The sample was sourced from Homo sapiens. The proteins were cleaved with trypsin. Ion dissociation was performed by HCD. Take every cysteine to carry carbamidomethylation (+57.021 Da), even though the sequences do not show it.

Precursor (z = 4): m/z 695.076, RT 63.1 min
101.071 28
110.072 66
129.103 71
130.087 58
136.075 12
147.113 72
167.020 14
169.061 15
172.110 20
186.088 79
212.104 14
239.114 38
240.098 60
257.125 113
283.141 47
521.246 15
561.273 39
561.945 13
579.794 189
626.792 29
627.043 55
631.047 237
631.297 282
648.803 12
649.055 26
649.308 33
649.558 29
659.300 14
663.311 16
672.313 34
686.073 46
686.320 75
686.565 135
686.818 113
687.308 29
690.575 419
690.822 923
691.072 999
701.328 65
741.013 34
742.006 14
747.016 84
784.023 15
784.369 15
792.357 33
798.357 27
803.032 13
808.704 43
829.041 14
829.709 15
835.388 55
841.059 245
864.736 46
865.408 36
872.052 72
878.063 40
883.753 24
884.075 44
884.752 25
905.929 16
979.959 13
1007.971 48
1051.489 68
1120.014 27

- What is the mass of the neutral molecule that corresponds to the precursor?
  2776.275 Da, found by subtracting 1.00728 from the m/z and multiplying the difference by 4.

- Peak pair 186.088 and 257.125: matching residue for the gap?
  The spacing of 71.037 matches alanine (A), whose residue mass is 71.037.

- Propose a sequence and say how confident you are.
  QGAPGQHSGFEYSRSGNPTRNCLEK
Match confidence: near certain
Other possibilities: none

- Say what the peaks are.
  691.072 -> precursor-NH3^4 13C; 690.822 -> precursor-NH3^4; 690.575 -> precursor-H2O^4; 631.297 -> y22^4 13C; 841.059 -> y22^3; 631.047 -> y22^4; 257.125 -> b3; 747.016 -> y19^3; 186.088 -> b2; 147.113 -> y1; 129.103 -> y1-H2O; 1051.489 -> y18^2; 110.072 -> H immonium; 701.328 -> y18^3; 240.098 -> b3-NH3; 130.087 -> y1-NH3; 1007.971 -> y17^2; 283.141 -> internal PGQ; 864.736 -> y23^3; 808.704 -> y21^3; 561.273 -> y14^3; 239.114 -> b3-H2O; 672.313 -> y17^3; 649.308 -> y23^4 13C2; 649.558 -> y23^4 13C3; 101.071 -> a1; 1120.014 -> y19^2; 649.055 -> y23^4 13C; 883.753 -> y24^3; 905.929 -> y15^2; 663.311 -> y5; 521.246 -> b6-H2O; 169.061 -> b2-NH3; 212.104 -> internal NP; 136.075 -> Y immonium; 648.803 -> y23^4